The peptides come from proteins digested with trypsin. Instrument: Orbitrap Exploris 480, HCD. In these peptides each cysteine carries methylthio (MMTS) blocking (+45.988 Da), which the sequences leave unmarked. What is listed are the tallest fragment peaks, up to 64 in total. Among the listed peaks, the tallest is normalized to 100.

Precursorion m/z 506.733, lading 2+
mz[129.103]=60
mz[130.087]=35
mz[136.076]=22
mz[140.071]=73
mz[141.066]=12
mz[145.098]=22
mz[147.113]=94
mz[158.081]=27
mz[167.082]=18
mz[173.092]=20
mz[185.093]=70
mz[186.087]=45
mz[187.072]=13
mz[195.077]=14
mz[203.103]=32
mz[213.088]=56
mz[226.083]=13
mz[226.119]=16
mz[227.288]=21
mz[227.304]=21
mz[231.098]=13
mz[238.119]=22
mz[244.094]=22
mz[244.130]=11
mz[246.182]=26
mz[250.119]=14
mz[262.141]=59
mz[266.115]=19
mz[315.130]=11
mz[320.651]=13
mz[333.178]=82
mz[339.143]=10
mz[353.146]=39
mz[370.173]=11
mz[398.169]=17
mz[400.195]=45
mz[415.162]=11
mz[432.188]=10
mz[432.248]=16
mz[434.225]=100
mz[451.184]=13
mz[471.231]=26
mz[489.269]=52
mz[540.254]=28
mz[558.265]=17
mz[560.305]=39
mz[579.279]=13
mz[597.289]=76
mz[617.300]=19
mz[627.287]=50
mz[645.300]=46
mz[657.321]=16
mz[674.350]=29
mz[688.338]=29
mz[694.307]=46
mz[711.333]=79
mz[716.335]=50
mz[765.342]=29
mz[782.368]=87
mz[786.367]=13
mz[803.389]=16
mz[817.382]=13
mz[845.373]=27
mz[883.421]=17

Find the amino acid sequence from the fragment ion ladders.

The precursor, m/z 506.733 with charge state 2+, has neutral mass 1011.451 Da.

y ions read from the C-terminal end; the starting point is water plus a proton (19.018):
y1 147.113: +128.095 = K
y2 262.141: +115.028 = D
y3 333.178: +71.037 = A
y4 434.225: +101.047 = T
y5 597.289: +163.064 = Y
y6 711.333: +114.044 = N
y7 782.368: +71.035 = A
y8 883.421: +101.053 = T
MH+ - last y ion: 129.04 = E

For the matched peptide, ETANYTADK, the calculated mass is 1011.451 Da.

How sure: 0.99
Peak assignments:
129.103: y1-H2O
130.087: y1-NH3
136.076: immonium Y
145.098: internal TA-CO
147.113: y1
173.092: internal TA
186.087: internal AN
187.072: internal AD
203.103: a2
213.088: b2-H2O
231.098: b2
244.130: y2-H2O
262.141: y2
333.178: y3
398.169: b4-H2O
434.225: y4
451.184: internal YTAD
579.279: y5-H2O
597.289: y5
694.307: y6-NH3
711.333: y6
765.342: y7-NH3
782.368: y7
883.421: y8